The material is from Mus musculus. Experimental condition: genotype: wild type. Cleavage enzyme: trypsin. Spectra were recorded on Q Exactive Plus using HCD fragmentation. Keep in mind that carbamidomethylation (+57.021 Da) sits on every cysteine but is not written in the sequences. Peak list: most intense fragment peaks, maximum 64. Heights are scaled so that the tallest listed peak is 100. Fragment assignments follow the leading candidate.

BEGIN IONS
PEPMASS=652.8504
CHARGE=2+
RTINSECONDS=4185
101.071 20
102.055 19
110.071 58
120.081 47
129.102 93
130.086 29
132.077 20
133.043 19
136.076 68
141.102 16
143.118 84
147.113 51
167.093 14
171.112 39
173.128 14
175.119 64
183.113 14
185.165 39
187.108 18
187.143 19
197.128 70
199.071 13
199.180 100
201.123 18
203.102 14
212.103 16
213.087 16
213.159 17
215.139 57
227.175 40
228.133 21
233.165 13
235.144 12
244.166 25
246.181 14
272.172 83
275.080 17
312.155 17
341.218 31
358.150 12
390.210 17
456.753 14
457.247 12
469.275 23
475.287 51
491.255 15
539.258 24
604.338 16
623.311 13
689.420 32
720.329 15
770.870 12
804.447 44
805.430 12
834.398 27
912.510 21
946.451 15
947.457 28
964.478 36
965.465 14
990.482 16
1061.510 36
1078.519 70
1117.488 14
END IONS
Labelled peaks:
  147.113 y1 +K
  246.181 y2 +V
  475.287 y4 +TQ
  689.420 y6 +TI
  804.447 y7 +D
  964.478 y8 +C
  1078.519 y9 +N
  227.175 b2 +IL
  341.218 b3 +N
  129.102 y1-H2O
  130.086 y1-NH3
  947.457 y8-NH3
  199.180 a2
  101.071 immonium Q
  133.043 immonium C(cam)
Proposed peptide: ILNCDTITQVK
Certainty: almost certain
Competing matches: nothing close
Modified residues: only the fixed ones | Formula: C55H97N15O19S | Precursor mass error: +4.3 ppm | Share of listed intensity explained: 34% | Protein match: Plexin-A4 (Plxna4, Q80UG2) | Order not shown by the fragments: T6-I7, T8-Q9